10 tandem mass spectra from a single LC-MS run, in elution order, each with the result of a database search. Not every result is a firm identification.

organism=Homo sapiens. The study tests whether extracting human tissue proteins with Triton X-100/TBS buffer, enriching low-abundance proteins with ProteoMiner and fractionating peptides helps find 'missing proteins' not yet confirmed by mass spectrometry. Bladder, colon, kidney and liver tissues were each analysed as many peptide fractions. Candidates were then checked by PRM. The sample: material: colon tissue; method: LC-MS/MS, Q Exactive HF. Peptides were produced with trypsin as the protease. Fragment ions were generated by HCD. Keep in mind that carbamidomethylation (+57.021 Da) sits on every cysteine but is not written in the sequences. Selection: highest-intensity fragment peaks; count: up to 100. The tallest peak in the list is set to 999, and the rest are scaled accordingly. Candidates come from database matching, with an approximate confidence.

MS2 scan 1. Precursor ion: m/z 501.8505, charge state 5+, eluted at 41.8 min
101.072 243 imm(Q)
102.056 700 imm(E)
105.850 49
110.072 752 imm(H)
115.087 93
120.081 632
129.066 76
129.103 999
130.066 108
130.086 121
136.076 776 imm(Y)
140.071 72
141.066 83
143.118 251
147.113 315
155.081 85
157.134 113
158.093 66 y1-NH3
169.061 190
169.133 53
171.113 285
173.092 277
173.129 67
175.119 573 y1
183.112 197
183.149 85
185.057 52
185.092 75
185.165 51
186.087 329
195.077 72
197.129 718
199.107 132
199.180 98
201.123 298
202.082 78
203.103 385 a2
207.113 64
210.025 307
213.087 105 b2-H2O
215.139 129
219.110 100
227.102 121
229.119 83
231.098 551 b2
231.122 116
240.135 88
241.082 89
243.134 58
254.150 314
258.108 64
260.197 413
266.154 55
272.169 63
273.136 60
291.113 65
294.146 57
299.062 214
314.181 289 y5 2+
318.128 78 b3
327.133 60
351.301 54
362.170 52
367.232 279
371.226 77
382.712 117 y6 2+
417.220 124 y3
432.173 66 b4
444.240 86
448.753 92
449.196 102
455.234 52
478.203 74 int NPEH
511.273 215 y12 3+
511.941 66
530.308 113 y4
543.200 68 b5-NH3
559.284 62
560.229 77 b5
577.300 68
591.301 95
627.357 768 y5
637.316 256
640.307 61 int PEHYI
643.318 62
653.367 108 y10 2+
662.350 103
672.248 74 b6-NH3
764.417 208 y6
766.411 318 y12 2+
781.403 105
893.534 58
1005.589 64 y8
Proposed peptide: TESNQEVANPEHYIKHPLQNR at M+1 [70%] or TESNQEVAN(deam)PEHYIKHPLQNR [15%]
Either deamidation, or the instrument picked a heavier isotope.
Precursor neutral mass: 2504.216 Da (M+1 peak)

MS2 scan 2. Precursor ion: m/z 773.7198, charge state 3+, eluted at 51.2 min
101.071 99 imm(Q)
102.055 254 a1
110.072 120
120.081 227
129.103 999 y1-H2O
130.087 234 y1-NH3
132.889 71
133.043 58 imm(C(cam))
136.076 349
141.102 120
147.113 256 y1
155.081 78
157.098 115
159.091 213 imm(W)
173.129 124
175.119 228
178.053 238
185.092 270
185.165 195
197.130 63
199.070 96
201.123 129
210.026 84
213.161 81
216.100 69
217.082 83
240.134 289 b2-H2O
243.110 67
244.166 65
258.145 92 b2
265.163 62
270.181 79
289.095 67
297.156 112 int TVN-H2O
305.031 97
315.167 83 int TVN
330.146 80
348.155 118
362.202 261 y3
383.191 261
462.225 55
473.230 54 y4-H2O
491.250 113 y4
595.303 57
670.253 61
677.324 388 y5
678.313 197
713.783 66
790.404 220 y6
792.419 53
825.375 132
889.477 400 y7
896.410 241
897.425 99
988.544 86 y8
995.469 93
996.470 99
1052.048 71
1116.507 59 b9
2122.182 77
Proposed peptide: EKTVNQQCQNTVVLWENTK [99%]
Elemental formula: C98H159N29O34S | Calculated mass: 2318.1325 Da | Precursor neutral mass: 2318.138 Da

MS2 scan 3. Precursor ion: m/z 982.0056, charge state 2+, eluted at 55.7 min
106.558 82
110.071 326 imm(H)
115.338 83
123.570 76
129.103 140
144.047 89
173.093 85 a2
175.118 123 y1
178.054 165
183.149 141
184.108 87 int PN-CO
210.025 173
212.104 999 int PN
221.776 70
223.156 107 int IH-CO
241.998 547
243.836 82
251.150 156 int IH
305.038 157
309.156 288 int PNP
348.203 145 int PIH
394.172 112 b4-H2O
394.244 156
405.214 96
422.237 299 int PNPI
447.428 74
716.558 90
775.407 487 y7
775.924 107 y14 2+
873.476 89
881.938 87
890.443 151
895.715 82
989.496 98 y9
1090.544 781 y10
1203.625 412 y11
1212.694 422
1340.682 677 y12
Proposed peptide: EAPNPIHLTVDTSLQNGR at M+1 [90%]
Elemental formula: C83H136N26O29 | Calculated mass: 1960.9967 Da | Precursor neutral mass: 1961.997 Da (M+1 peak)

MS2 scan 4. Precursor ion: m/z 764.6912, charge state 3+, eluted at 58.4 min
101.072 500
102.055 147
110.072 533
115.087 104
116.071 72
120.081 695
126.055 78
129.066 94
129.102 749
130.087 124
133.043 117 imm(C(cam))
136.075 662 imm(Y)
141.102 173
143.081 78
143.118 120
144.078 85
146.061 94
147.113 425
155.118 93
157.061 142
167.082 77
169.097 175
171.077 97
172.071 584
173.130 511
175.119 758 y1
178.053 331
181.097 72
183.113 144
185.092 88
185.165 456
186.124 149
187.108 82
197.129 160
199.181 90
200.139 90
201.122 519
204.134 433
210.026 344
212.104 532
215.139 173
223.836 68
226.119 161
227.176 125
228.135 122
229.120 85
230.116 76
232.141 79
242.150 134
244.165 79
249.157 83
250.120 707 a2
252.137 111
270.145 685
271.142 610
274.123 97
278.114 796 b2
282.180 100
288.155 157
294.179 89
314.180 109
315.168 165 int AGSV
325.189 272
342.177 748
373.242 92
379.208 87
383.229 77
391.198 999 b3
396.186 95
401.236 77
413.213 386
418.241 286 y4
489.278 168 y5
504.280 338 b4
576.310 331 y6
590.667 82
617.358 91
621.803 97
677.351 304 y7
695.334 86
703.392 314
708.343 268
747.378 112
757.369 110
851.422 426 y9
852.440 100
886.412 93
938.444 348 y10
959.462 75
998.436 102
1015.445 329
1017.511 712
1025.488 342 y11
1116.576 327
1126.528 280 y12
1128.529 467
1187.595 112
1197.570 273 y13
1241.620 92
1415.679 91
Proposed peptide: NYLILCCSAATSSSSTSAGSVR [99%]
Elemental formula: C92H154N28O36S2 | Calculated mass: 2291.0522 Da | Precursor neutral mass: 2291.052 Da

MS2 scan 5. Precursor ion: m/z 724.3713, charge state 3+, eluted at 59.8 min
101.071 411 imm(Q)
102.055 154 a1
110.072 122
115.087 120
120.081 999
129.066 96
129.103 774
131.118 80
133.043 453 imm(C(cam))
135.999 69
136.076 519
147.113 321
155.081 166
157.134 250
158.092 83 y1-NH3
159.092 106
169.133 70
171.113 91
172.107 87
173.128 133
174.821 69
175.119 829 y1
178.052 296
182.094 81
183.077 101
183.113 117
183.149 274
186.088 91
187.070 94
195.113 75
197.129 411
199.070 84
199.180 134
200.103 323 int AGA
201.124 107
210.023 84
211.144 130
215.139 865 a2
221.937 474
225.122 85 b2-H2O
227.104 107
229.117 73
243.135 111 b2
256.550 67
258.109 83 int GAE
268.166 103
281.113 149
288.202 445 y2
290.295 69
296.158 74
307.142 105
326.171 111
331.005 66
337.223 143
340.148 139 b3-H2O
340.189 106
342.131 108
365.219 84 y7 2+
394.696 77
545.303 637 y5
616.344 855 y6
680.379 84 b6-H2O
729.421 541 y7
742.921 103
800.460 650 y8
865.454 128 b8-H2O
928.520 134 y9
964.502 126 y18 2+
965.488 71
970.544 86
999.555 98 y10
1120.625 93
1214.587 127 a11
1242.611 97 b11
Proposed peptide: ELDALRGQCQAQALAGAELR at M+1 [90%]
Elemental formula: C89H152N30O31S | Calculated mass: 2169.0960 Da | Precursor neutral mass: 2170.092 Da (M+1 peak)

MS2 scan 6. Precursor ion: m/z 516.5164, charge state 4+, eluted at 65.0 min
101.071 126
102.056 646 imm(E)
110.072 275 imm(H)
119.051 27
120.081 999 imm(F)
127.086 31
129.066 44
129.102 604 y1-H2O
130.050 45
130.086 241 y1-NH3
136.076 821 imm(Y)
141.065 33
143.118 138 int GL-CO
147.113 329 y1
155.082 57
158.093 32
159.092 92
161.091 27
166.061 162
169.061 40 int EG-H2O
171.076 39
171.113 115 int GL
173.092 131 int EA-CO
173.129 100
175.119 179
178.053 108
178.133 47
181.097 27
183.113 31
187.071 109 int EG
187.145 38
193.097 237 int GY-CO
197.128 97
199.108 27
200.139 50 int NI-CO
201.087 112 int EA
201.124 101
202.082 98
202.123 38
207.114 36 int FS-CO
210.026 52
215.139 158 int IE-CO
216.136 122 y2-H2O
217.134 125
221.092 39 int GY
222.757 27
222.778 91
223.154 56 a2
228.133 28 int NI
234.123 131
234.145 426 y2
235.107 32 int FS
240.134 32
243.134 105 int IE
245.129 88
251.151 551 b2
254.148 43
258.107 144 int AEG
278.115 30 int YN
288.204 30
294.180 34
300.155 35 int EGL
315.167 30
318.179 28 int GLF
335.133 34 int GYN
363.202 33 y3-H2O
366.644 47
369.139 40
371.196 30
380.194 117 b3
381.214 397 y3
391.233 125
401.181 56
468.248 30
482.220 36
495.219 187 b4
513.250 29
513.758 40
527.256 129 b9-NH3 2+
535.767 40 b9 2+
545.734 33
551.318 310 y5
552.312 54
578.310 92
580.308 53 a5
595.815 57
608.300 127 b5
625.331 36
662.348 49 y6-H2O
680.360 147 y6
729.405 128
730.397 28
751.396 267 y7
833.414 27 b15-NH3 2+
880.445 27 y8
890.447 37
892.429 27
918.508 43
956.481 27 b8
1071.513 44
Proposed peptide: LHEDLKGYNIEAEGLFSK [99%]
Elemental formula: C93H143N23O30 | Calculated mass: 2062.0371 Da | Precursor neutral mass: 2062.036 Da

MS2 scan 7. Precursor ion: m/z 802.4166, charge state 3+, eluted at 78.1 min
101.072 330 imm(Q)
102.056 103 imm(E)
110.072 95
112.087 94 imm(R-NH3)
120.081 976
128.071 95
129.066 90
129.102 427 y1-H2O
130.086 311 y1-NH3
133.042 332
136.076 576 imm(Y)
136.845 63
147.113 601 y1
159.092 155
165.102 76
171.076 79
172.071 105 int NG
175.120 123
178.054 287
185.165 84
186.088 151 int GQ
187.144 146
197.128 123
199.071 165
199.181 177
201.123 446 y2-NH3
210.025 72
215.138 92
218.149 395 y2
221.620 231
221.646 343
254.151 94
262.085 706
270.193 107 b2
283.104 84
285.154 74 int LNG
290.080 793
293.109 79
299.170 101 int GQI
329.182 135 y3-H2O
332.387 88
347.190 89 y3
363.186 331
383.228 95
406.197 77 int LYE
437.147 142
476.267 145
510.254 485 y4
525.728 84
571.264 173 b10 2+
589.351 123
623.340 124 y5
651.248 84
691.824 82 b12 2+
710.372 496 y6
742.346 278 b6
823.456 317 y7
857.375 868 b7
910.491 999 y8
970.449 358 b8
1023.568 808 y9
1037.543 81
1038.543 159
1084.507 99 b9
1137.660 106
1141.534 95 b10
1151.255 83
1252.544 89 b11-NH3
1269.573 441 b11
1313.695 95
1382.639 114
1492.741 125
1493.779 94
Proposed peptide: LRDQNDDLNGQILSLSLYEAK [99%]
Elemental formula: C103H169N29O37 | Calculated mass: 2404.2234 Da | Precursor neutral mass: 2404.228 Da

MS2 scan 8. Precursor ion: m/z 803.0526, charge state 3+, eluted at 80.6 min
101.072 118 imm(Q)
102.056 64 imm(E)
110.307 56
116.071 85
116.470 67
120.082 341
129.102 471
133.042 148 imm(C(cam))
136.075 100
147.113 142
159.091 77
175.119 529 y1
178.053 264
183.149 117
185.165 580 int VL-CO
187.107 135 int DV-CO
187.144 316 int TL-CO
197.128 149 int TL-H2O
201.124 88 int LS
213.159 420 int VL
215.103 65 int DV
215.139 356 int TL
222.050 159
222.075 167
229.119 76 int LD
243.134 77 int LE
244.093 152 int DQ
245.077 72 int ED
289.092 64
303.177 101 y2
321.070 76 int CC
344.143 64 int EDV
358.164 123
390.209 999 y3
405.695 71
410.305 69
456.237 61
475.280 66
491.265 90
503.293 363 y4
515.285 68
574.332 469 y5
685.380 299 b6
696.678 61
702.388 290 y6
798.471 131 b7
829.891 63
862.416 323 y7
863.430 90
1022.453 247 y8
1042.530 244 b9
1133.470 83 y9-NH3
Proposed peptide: KTLDQVLEDVDQCCQALSQR at M+1 [90%]
Elemental formula: C97H164N30O37S2 | Calculated mass: 2405.1315 Da | Precursor neutral mass: 2406.136 Da (M+1 peak)

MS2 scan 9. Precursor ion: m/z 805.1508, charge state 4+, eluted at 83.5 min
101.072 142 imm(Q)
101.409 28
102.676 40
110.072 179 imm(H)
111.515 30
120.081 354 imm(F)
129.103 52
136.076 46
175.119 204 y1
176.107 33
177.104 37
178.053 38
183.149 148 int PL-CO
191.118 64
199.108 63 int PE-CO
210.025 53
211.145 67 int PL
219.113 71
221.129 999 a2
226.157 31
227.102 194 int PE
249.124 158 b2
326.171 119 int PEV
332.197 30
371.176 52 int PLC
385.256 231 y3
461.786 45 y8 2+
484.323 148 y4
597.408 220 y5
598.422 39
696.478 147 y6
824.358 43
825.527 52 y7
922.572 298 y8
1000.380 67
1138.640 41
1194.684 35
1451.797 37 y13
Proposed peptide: TFPLCFDDHDPAVIHENASQPEVLVPIR at M+1 [90%]
Elemental formula: C144H218N38O44S | Calculated mass: 3215.5710 Da | Precursor neutral mass: 3216.574 Da (M+1 peak)

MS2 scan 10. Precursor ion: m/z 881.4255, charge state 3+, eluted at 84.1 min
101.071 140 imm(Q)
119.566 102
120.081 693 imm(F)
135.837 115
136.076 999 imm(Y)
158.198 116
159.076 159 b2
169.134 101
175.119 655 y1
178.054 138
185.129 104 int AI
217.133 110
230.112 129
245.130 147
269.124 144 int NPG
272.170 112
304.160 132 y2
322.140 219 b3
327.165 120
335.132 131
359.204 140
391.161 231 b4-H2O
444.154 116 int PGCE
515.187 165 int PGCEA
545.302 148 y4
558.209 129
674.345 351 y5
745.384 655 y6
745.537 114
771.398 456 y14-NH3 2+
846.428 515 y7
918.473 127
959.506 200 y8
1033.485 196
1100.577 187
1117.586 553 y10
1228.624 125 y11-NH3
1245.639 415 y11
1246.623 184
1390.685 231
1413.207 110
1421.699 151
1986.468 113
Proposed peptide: SAYSVFNPGCEAIQGTLTAEQLER at M+1 [90%]
Elemental formula: C113H177N31O40S | Calculated mass: 2640.2490 Da | Precursor neutral mass: 2641.255 Da (M+1 peak)